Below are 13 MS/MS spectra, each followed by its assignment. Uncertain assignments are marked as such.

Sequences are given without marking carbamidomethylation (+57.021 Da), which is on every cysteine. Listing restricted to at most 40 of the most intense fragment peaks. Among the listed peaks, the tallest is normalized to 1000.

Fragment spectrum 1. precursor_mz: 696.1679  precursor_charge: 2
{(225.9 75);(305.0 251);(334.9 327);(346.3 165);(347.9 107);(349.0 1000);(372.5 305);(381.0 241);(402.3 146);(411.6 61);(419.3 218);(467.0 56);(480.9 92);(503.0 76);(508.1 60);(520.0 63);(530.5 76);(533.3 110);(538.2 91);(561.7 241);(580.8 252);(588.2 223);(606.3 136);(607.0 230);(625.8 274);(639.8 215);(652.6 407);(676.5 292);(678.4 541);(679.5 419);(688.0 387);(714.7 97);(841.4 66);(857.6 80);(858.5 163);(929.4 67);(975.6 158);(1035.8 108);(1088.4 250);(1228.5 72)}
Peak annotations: nothing assigned
Top hit: no confident match

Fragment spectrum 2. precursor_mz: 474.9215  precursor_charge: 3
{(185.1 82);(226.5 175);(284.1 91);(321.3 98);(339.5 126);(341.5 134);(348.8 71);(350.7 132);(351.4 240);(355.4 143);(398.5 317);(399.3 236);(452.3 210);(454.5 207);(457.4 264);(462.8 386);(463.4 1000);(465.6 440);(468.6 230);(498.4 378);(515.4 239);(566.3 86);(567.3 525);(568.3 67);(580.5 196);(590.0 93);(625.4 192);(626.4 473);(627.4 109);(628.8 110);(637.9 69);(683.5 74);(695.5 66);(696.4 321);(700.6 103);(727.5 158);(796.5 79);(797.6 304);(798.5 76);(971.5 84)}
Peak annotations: nothing assigned
Top hit: no confident match

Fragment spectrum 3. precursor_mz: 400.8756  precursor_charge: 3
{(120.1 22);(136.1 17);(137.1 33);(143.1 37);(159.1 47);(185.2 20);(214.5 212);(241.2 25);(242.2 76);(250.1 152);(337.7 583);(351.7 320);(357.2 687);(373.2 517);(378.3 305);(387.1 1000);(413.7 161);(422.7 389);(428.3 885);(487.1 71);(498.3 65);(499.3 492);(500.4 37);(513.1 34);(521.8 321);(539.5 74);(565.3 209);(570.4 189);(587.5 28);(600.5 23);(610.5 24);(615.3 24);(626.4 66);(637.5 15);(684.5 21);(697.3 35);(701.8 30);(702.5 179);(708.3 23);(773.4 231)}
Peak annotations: nothing assigned
Top hit: no reliable match

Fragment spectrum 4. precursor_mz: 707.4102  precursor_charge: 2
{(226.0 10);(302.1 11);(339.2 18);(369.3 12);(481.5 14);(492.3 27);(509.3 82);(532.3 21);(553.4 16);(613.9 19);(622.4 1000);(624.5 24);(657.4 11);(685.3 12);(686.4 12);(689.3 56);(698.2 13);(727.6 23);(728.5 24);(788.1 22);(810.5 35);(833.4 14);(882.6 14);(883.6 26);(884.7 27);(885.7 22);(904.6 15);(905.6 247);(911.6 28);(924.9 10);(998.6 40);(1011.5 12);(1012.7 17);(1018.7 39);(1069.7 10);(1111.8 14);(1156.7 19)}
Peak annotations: 657.4 = b6
Top hit: SDVVKQPIVAVMK
Match confidence: low, 45%
Competing matches: EQNIKSANILKR, very low, 10%
More than one peptide fits the precursor and some of the fragments.

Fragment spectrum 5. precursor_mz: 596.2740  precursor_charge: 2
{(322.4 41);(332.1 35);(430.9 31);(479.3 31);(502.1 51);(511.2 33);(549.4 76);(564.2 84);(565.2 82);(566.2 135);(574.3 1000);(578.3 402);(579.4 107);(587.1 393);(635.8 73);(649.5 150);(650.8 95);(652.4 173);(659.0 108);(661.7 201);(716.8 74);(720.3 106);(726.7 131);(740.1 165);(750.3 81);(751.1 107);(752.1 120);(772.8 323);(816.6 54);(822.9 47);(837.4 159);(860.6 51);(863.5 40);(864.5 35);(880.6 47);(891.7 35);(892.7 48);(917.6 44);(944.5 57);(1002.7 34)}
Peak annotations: nothing assigned
Top hit: unassigned

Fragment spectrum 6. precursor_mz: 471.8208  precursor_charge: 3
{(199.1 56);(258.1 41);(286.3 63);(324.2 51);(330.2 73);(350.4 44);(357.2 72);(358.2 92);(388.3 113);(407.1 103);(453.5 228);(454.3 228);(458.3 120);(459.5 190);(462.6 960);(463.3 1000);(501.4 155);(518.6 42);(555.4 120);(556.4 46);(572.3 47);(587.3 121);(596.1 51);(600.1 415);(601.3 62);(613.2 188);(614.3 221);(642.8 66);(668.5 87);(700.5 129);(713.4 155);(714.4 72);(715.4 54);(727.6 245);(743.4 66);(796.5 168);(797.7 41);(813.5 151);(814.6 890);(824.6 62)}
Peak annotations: nothing assigned
Top hit: unassigned

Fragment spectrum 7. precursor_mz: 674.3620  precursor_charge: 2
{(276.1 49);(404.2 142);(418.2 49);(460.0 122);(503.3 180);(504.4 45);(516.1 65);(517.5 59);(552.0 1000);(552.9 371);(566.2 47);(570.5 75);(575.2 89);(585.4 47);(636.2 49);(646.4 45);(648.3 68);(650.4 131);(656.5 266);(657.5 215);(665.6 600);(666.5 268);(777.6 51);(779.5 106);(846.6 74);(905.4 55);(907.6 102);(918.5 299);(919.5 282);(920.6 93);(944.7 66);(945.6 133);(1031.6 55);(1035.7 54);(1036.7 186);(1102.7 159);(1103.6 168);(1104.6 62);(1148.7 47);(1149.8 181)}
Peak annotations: nothing assigned
Top hit: unidentified

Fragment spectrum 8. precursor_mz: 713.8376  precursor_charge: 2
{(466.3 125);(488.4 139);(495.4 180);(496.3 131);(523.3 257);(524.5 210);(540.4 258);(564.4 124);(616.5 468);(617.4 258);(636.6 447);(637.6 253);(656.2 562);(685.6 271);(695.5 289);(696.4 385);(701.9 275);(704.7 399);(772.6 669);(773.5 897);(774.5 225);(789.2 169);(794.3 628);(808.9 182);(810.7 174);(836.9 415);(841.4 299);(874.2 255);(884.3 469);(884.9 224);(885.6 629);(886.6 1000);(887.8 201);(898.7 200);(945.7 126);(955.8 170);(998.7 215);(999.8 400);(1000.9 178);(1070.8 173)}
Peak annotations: nothing assigned
Top hit: not identified

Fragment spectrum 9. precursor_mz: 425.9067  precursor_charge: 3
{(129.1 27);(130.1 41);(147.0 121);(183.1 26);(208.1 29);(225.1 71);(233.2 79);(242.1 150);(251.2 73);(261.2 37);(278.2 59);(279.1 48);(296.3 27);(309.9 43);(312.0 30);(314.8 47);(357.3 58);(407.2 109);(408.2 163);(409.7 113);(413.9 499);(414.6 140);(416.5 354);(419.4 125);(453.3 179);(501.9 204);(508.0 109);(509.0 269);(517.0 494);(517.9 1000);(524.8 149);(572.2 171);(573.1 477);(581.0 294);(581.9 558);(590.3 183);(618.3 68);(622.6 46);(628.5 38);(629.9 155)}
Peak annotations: nothing assigned
Top hit: unassigned

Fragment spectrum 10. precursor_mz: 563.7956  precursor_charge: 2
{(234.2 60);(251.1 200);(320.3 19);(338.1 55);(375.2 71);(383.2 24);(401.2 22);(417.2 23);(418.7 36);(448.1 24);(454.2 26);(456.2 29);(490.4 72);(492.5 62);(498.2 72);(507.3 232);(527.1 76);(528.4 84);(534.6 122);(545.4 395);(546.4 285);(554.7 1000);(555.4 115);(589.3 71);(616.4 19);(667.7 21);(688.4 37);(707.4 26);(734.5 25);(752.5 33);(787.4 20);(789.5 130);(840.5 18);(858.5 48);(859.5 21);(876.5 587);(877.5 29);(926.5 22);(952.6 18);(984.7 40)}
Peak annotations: 375.2 = y4, 490.4 = y5, 589.3 = y6, 688.4 = y7, 789.5 = y8, 876.5 = y9, 507.3 = y10²⁺, 251.1 = b2, 338.1 = b3, 752.5 = b7, 858.5 = y9-H2O, 320.3 = b3-H2O, 734.5 = b7-H2O, 554.7 = p-H2O²⁺, 877.5 = y9 13C
Top hit: IHSTVVDNGGK
Match confidence: high, 98%
Competing matches: none close
PTMs: none
Calculated mass: 1125.5778 Da

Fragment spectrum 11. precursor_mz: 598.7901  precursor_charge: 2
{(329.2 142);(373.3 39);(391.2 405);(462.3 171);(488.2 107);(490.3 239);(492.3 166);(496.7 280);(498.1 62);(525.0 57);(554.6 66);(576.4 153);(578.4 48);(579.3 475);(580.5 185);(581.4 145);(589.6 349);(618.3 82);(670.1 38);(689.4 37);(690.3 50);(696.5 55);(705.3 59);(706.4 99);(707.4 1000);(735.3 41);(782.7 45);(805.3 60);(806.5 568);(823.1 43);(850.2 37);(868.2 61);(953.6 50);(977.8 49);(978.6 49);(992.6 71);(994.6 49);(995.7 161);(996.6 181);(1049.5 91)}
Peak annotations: nothing assigned
Top hit: unknown

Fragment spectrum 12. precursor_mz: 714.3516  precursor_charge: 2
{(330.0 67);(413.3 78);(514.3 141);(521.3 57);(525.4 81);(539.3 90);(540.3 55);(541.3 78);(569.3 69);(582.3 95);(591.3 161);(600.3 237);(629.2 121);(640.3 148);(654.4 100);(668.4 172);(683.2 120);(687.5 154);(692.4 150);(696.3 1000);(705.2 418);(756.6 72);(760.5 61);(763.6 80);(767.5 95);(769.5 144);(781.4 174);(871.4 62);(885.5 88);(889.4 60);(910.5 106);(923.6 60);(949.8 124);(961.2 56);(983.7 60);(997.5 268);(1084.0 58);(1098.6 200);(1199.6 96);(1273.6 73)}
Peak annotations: nothing assigned
Top hit: no reliable match

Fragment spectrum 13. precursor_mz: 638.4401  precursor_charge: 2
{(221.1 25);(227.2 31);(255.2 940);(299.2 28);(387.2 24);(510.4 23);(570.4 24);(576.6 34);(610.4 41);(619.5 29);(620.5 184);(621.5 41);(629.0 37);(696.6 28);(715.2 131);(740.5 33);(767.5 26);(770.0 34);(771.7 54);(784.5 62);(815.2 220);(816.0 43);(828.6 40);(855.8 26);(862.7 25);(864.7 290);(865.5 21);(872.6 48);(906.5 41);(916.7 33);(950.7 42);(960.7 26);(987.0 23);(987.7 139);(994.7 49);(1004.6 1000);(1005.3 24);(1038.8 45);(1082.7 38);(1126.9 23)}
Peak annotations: nothing assigned
Top hit: unidentified

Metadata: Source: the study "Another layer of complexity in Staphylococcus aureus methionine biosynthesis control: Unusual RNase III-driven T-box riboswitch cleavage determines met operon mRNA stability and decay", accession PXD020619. Taxonomy: Staphylococcus aureus subsp. aureus str. Newman. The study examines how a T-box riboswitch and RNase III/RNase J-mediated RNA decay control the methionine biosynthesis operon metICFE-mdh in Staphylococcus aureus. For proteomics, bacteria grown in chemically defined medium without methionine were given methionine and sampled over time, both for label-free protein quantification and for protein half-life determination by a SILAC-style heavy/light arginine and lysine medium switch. Digest: trypsin. Fragment tolerance: 0.5 m/z.